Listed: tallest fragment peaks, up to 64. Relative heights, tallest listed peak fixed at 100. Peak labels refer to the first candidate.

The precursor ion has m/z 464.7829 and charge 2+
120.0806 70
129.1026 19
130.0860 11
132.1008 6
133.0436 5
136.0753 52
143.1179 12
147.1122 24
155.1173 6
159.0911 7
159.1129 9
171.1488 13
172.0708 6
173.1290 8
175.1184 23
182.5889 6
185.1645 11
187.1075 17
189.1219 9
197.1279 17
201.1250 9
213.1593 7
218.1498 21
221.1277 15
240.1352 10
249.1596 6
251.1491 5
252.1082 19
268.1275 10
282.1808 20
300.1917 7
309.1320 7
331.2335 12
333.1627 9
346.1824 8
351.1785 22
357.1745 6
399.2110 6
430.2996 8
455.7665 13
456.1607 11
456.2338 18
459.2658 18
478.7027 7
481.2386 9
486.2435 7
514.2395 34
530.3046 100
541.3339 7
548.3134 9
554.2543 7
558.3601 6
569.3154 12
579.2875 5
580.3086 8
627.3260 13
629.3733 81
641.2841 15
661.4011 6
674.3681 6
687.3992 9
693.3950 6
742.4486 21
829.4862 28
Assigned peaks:
175.12,y1+ +R
346.18,y3+ +NG
459.27,y4+ +L
530.30,y5+ +A
629.37,y6+ +V
742.45,y7+ +I
829.49,y8+ +S
187.11,b2+ +VS
300.19,b3+ +I
282.18,b3-H2O+
159.11,a2+
Rank 1: VSIVALNGR, almost certain
Modified residues: none
Chemical formula: C40H73N13O12
Monoisotopic mass: 927.5502 Da
Share of listed intensity explained: 34%
Bond coverage: 7 of 8
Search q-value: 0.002
Neutral mass: 927.551 Da
Termini: one end was not made by the enzyme

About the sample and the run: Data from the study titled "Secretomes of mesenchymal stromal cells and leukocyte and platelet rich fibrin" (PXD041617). The origin of the sample is Homo sapiens. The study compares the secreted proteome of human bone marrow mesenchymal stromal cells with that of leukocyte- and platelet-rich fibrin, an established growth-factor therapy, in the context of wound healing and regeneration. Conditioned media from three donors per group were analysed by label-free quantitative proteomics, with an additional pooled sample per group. Digestion of the proteins employed trypsin. Mass spectrometer: LTQ Orbitrap Elite. Fragmentation method: HCD.